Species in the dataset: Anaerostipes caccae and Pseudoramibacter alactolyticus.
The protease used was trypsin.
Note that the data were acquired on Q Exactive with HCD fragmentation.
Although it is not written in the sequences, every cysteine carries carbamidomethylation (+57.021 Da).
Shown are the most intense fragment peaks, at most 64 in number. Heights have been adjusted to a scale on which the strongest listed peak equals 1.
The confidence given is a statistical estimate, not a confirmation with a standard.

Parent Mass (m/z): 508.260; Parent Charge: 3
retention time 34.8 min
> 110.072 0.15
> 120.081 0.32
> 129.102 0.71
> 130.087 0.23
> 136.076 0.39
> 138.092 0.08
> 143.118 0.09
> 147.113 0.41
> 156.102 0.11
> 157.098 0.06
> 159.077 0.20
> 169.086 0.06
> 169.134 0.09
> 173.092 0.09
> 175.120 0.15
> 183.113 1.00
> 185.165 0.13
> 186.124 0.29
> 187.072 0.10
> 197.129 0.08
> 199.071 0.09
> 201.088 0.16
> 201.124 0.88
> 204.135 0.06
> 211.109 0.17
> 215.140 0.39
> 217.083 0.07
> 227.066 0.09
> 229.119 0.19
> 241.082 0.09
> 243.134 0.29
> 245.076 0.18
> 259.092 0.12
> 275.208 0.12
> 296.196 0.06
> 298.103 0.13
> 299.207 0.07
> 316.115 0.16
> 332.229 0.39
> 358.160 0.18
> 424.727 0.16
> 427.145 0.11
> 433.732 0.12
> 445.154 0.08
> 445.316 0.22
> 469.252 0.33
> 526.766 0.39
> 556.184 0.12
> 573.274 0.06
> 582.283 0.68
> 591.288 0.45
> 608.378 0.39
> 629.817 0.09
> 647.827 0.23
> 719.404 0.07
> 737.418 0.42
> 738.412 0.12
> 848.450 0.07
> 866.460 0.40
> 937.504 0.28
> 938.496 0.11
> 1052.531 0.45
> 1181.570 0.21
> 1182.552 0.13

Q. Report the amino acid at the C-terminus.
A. K = lysine.

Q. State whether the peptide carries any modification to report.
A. The answer is no.

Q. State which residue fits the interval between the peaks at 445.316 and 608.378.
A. The two peaks differ by 163.062; this matches tyrosine (Y), residue mass 163.063.

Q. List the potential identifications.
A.
1. EVIEDAEEYLGKK | 0.99

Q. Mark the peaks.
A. 129.102 = y1-H2O | 130.087 = y1-NH3 | 136.076 = immonium Y | 147.113 = y1 | 159.077 = internal DA-CO | 173.092 = internal AE-CO | 186.124 = internal GK | 187.072 = internal DA | 201.088 = internal AE | 201.124 = a2 | 211.109 = b2-H2O | 215.140 = internal IE-CO | 217.083 = internal ED-CO | 227.066 = internal ED-H2O | 229.119 = b2 | 241.082 = internal EE-H2O | 243.134 = internal IE | 245.076 = internal ED | 259.092 = internal EE | 275.208 = y2 | 298.103 = internal EDA-H2O | 299.207 = internal LGK | 316.115 = internal EDA | 332.229 = y3 | 358.160 = internal IED | 424.727 = y7-H2O++ | 433.732 = y7++ | 445.154 = internal EDAE | 445.316 = y4 | 469.252 = y8++ | 526.766 = y9++ | 582.283 = y10-H2O++ | 591.288 = y10++ | 608.378 = y5 | 647.827 = y11++ | 719.404 = y6-H2O | 737.418 = y6 | 848.450 = y7-H2O | 866.460 = y7 | 937.504 = y8 | 1052.531 = y9 | 1181.570 = y10

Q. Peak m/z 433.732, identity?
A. Ion y7++ is the peak at m/z 433.732: the last 7 residues (EEYLGKK), charge 2+.